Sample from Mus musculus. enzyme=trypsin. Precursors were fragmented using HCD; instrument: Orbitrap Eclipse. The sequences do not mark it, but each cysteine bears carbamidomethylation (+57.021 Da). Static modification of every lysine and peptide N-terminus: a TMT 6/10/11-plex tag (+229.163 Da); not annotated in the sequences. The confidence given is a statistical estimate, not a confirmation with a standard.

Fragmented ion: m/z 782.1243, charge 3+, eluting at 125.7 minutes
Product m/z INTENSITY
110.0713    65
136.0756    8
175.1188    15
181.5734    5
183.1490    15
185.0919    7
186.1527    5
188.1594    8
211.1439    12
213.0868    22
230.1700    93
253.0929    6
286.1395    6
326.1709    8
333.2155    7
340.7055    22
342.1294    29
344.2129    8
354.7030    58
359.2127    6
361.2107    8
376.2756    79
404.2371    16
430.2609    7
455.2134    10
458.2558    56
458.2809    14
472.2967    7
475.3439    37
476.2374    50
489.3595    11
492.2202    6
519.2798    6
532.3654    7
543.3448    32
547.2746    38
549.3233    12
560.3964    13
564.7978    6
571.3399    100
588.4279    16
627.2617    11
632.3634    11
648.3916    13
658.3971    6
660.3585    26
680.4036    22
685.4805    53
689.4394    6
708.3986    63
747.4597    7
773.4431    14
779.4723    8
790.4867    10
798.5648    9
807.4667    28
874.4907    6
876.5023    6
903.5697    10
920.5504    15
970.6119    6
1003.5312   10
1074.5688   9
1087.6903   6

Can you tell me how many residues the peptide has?
17 amino acid residues.

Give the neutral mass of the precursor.
Multiplying (m/z − 1.00728) by 3 gives a neutral mass of 2343.351 Da.

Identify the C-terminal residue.
Lysine, symbol K.

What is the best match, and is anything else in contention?
NNLHVLPDELGDLPLVK 0.99

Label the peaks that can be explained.
376.2756: y1
475.3439: y2
588.4279: y3
685.4805: y4
798.5648: y5
970.6119: y7
344.2129: b1
458.2558: b2
571.3399: b3
708.3986: b4
354.7030: b4^2+
807.4667: b5
404.2371: b5^2+
920.5504: b6
430.2609: a2
543.3448: a3
680.4036: a4
779.4723: a5
183.1490: int LP-28
185.0919: int PD-28
211.1439: int LP
213.0868: int PD
286.1395: int LGD
326.1709: int LPD
342.1294: int PDE
455.2134: int LPDE
627.2617: int PDELGD
110.0713: H immonium
230.1700: cleaved tag
Another precursor seems to contribute: MDAILTEAIK, 2+, precursor 781.96. Ions: b2 476.2374, y2 489.3595, b3 547.2746, y3 560.3964, b4 660.3585, y4 689.4394, b5 773.4431, y5 790.4867, b6 874.4907, y6 903.5697, b7 1003.5312, b8 1074.5688, y8 1087.6903